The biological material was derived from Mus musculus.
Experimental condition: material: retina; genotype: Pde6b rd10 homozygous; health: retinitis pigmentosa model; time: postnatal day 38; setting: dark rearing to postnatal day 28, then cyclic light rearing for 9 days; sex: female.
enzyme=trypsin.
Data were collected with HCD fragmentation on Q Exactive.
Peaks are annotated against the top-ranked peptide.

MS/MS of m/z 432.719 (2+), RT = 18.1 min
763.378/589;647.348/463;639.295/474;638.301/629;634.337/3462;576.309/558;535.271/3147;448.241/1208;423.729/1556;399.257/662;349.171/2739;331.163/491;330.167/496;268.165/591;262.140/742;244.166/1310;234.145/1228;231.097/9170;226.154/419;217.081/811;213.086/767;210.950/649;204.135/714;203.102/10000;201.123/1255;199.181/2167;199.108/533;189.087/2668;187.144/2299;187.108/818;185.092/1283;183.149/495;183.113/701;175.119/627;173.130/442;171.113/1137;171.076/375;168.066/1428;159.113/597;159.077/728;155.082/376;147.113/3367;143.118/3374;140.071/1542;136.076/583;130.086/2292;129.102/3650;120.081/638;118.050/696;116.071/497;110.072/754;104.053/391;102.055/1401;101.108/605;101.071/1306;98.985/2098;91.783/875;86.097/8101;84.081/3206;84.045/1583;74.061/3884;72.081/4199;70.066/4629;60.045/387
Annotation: 60.05 (imm S); 72.08 (imm V); 74.06 (a1); 84.05 (imm E-H2O); 84.08 (imm K-NH3); 101.11 (imm K); 102.06 (imm E); 129.10 (y1-H2O); 130.09 (y1-NH3); 147.11 (y1); 159.11 (internal-VS-CO); 187.11 (internal-VS); 203.10 (a2); 213.09 (b2-H2O); 231.10 (b2); 262.14 (y2); 330.17 (b3); 331.16 (y3-H2O); 349.17 (y3); 448.24 (y4); 535.27 (y5); 634.34 (y6); 763.38 (y7)
Proposed sequence: TEVSVSDK - firm, 99%
Modifications: none | Molecular formula: C35H61N9O16 | Theoretical neutral mass: 863.4236 Da | Share of listed intensity explained: 53% | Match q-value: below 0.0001 | Protein: N-acylneuraminate cytidylyltransferase (Cmas, Q99KK2) | Organism: Mus musculus | Observed mass: 863.423 Da